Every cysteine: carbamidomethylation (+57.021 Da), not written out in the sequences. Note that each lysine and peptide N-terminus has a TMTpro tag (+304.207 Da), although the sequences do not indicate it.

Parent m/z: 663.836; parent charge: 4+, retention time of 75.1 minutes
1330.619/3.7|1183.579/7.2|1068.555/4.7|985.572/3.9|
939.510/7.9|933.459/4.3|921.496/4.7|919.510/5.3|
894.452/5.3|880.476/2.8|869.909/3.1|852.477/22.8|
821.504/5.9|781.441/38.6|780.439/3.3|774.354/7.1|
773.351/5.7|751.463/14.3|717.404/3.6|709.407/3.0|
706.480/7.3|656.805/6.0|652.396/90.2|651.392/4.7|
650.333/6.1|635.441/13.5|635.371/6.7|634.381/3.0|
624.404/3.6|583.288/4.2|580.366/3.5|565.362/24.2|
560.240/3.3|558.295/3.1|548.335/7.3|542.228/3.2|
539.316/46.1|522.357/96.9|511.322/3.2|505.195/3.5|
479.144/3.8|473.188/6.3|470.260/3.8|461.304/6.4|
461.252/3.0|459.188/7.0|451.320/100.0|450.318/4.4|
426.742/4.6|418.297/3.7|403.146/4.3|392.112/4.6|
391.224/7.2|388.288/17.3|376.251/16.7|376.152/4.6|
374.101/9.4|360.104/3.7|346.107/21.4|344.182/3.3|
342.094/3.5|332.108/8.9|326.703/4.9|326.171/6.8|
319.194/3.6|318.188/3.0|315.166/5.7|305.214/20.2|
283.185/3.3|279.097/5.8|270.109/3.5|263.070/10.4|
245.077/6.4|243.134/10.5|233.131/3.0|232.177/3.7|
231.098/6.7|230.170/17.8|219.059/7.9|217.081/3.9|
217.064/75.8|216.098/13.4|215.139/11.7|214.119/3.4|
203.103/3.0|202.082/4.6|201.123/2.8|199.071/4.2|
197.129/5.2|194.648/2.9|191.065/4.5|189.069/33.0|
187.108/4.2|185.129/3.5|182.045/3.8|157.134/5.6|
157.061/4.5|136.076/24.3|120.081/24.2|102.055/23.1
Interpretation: AYIEASEDM[Oxidation]LEDDVVSNK
Reliability: 99%
Could also be: none
Mods: oxidation on M9
Theoretical neutral mass: 2651.3133 Da
Matched intensity: 47%
Cleavages seen: 13 of 17
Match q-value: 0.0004
Observed mass: 2651.315 Da
Ions assigned: imm. E = 102.06, imm. Y = 136.08, y2^2 = 283.19, intact tag = 305.21, y3-17^2 = 318.19, y3^2 = 326.70, SED internal = 332.11, EDD-18 internal = 342.09, EDD internal = 360.10, EDM[Oxidation]-18 internal = 374.10, DM[Oxidation]L internal = 376.15, b1 = 376.25, EDM[Oxidation] internal = 392.11, ASED internal = 403.15, y1 = 451.32, LEDD internal = 473.19, SEDM[Oxidation] internal = 479.14, EDM[Oxidation]L internal = 505.20, a2 = 511.32, b2 = 539.32, y2-17 = 548.34, y2 = 565.36, a3 = 624.40, b3-18 = 634.38, y3-17 = 635.37, b3 = 652.40, y4 = 751.46, b4 = 781.44, b5 = 852.48, b6-18 = 921.50, b6 = 939.51, b7 = 1068.56, b8 = 1183.58, b9 = 1330.62

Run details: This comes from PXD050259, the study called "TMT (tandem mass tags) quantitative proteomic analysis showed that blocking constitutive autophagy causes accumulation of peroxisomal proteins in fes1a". The biological source of the sample is Arabidopsis thaliana. The digesting enzyme was trypsin. Measured on Q Exactive HF (HCD).